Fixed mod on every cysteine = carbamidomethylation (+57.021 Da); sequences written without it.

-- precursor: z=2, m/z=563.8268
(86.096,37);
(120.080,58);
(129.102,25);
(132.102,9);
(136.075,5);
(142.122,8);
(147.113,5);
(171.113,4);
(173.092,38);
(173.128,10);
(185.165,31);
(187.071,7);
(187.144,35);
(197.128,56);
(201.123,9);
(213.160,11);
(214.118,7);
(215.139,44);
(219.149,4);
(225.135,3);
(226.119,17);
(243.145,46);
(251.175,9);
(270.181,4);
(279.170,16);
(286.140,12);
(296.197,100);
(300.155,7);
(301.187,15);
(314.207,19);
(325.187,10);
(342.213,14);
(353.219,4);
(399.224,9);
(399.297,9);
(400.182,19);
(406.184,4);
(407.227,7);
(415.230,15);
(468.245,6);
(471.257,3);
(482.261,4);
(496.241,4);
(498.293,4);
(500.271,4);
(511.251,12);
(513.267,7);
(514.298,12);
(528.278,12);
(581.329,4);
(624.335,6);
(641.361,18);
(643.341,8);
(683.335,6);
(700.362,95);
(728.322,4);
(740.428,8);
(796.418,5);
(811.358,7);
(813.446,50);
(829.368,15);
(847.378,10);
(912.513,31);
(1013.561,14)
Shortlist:
  ITVIGEVNKPG | 99%
PTMs: none; Chemical formula: C50H87N13O16; Precursor error: -0.3 ppm; Bond coverage: 9 of 10; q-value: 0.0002; Residues whose order the peaks leave open: P10-G11
Marked peaks: {"y2": 173.09, "y3": 301.19, "y4": 415.23, "y5": 514.30, "y6": 643.34, "y7": 700.36, "y8": 813.45, "y8^2": 407.23, "y9": 912.51, "y10": 1013.56, "b2": 215.14, "b3": 314.21, "y7-NH3": 683.34, "y8-NH3": 796.42, "b2-H2O": 197.13, "b3-H2O": 296.20, "a2": 187.14, "internal IG": 171.11, "internal TV-CO": 173.13, "internal VI-CO": 185.17, "internal GE": 187.07, "internal TV": 201.12, "internal VI": 213.16, "internal VN": 214.12, "internal NK": 243.15, "internal VIG": 270.18, "internal GEV": 286.14, "internal IGE": 300.16, "internal VNK": 342.21, "internal VIGE": 399.22, "internal GEVN": 400.18, "internal EVNK": 471.26, "imm. L/I": 86.10}

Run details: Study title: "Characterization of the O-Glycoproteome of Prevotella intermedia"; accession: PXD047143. The sample was prepared from Prevotella intermedia ATCC 25611 = DSM 20706. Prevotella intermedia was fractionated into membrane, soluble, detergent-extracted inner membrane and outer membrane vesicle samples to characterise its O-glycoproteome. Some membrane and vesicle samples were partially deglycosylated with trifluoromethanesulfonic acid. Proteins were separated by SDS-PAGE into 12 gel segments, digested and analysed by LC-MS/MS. Sample conditions: strain: ATCC 25611. Protein digestion was performed with trypsin. Instrument of acquisition: Orbitrap Fusion Lumos.